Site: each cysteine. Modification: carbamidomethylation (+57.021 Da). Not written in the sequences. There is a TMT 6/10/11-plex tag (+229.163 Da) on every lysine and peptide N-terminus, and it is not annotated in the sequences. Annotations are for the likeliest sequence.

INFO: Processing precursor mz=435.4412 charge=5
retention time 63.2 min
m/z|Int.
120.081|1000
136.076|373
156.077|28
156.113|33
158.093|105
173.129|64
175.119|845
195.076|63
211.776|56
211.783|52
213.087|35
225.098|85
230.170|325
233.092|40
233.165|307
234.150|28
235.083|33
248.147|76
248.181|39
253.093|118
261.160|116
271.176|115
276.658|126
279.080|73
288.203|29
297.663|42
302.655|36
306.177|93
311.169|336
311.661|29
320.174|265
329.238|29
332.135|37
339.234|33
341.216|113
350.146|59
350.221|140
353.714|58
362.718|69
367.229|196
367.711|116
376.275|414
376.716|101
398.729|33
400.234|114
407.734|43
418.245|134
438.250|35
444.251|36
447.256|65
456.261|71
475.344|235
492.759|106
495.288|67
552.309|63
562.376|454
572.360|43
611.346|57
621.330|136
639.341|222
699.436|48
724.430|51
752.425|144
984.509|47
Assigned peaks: 376.275: y1 +K | 475.344: y2 +V | 562.376: y3 +S | 699.436: y4 +H | 350.221: y4^2+ | 407.734: y5^2+ +D | 456.261: y6^2+ +P | 367.229: b1 +H | 495.288: b2 +Q | 248.147: b2^2+ | 552.309: b3 +G | 276.658: b3^2+ | 639.341: b4 +S | 320.174: b4^2+ | 752.425: b5 +L | 376.716: b5^2+ | 341.216: y4-H2O^2+ | 398.729: y5-H2O^2+ | 447.256: y6-H2O^2+ | 621.330: b4-H2O | 311.169: b4-H2O^2+ | 311.661: b4-NH3^2+ | 367.711: b5-H2O^2+ | 984.509: b7-H2O | 492.759: b7-H2O^2+ | 339.234: a1 | 611.346: a4 | 724.430: a5 | 213.087: internal PD | 225.098: internal HS | 233.165: internal LF-CO | 253.093: internal DH | 261.160: internal LF | 350.146: internal PDH | 120.081: imm F | 136.076: imm Y | 230.170: tag ion
Suggested sequence: HQGSLYSLFPDHSVK 0.99
Molecular formula: C94[13C]8H155N23[15N]2O27; Precursor mass error: -1.7 ppm; Explained intensity: 73%; Bond coverage: 11 of 14; Protein: Regucalcin (Rgn, Q64374); Protein positions: 130-144

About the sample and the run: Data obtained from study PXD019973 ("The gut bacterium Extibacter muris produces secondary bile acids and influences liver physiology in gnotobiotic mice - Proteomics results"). Taxon: Mus musculus. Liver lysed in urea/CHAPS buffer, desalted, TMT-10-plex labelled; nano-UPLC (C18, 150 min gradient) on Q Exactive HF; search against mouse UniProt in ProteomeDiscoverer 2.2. Digestion was done with trypsin. Spectrometer: Q Exactive HF.